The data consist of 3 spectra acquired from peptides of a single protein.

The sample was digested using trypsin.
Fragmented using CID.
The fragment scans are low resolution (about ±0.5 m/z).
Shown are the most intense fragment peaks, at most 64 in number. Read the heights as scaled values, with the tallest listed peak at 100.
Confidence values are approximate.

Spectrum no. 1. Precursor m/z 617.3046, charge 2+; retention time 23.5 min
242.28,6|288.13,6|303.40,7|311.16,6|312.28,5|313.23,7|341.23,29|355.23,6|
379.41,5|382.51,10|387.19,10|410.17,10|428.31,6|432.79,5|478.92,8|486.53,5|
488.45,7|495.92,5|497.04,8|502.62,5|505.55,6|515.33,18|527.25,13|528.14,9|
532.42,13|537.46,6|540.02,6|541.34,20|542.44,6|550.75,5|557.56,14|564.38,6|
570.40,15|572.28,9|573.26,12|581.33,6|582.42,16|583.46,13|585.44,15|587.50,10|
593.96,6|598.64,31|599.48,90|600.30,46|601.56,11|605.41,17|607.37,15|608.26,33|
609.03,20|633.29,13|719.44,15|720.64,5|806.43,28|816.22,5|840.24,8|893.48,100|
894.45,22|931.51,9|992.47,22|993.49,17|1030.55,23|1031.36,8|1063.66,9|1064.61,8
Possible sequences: {"VAAVSSGDDEVGK": "99%"}
Assignments: b3 = 242.28; y3 = 303.40; a4 = 313.23; b4 = 341.23; b5 = 428.31; y10(2+) = 497.04; b6 = 515.33; y11(2+) = 532.42; b7 = 572.28; prec-H2O(2+) = 608.26; y7 = 719.44; y8 = 806.43; y9 = 893.48; y9+i = 894.45; b10 = 931.51; y10 = 992.47; y10+i = 993.49; b11 = 1030.55; b11+i = 1031.36; y11 = 1063.66

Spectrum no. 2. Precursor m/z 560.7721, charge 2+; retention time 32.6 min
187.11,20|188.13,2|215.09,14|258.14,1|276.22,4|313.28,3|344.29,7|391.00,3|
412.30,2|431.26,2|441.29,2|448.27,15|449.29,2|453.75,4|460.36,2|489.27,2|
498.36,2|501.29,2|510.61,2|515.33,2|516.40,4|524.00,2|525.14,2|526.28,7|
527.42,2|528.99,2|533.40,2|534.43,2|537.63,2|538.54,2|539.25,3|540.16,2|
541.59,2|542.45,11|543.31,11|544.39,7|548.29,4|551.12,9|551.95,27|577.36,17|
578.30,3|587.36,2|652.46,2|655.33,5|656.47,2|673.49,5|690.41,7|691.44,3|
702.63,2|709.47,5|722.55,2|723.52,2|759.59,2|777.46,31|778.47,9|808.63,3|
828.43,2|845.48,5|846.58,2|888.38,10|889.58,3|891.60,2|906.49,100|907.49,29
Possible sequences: {"TLESLEGDEK": "99%"}
Assignments: a2 = 187.11; b2 = 215.09; y2 = 276.22; b3 = 344.29; y4 = 448.27; y4+i = 449.29; y8(2+) = 453.75; a5 = 516.40; b5-H2O = 526.28; b5-H2O+i = 527.42; b5 = 544.39; prec-H2O(2+) = 551.95; y5 = 577.36; y5+i = 578.30; b6-H2O = 655.33; b6-H2O+i = 656.47; b6 = 673.49; y6 = 690.41; y6+i = 691.44; y7 = 777.46; y7+i = 778.47; b8 = 845.48; b8+i = 846.58; y8-H2O = 888.38; y8-H2O+i = 889.58; y8 = 906.49; y8+i = 907.49

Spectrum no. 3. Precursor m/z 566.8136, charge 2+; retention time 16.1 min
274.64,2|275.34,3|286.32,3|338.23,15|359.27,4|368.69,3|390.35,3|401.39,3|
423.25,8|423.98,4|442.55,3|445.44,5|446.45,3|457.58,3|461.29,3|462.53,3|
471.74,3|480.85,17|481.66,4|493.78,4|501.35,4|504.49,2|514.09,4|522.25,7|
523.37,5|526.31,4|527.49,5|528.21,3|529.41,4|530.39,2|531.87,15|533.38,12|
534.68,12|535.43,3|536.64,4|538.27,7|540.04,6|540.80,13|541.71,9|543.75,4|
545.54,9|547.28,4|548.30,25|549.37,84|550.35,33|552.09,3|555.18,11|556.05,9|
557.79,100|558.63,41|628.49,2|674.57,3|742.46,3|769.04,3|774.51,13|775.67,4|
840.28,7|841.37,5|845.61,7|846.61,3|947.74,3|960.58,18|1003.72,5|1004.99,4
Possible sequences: {"ATDATVEAVKK": "98%"}
Assignments: y2 = 275.34; b4 = 359.27; y4 = 445.44; y9(2+) = 480.85; prec-H2O(2+) = 557.79; y7 = 774.51; y7+i = 775.67; y8 = 845.61; y8+i = 846.61; y9 = 960.58

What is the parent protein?
Chaperonin GroEL (groEL, A0A1M5YVS5, Butyrivibrio fibrisolvens).

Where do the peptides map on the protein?
ATDATVEAVKK (122-132), VAAVSSGDDEVGK (146-158), TLESLEGDEK (427-436).

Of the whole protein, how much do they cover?
34 of 538 residues covered (6%).